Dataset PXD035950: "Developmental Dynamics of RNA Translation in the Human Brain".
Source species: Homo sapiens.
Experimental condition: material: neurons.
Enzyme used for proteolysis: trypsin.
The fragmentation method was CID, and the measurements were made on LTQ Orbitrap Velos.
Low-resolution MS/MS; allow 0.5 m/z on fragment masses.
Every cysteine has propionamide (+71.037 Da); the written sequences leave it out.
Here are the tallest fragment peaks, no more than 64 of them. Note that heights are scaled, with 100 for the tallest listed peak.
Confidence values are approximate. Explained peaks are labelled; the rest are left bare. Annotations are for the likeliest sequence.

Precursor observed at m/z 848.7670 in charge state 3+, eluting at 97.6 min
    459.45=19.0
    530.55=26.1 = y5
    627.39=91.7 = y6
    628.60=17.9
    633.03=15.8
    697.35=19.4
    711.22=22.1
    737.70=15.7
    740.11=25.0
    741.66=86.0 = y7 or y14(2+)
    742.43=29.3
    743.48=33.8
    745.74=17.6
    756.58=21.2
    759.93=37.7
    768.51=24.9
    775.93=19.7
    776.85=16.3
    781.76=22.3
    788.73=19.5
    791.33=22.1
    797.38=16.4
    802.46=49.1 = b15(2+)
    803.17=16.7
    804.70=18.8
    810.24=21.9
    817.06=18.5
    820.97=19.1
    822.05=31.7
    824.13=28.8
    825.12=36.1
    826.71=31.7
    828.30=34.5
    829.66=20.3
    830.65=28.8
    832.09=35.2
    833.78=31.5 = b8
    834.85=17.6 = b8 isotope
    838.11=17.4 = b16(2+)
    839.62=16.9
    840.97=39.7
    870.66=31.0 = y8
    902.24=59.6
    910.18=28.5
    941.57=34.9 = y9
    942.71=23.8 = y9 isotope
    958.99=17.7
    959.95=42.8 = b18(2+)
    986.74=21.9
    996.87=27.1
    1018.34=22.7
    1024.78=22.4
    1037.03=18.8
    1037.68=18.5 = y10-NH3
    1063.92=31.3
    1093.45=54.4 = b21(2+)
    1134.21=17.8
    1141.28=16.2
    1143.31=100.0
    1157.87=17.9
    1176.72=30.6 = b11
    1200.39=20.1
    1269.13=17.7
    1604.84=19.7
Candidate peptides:
#1 YSPLSGEVTEINEALAENPGLVNK (prob. 90%)
Modified residues: none | Formula: C111H178N28O40 | Calculated monoisotopic mass: 2543.2755 Da | Intensity explained: 30% | Bonds covered: 7 of 23 | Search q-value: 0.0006 | Protein match: Glycine cleavage system H protein, mitochondrial (GCSH, P23434) | Position in protein: 113-136 | Species: Homo sapiens | Observed mass: 2543.279 Da | Residues the ladder does not order: Y1-V8, T9-I11, N12-L15, E17-N18, G20-L21, V22-K24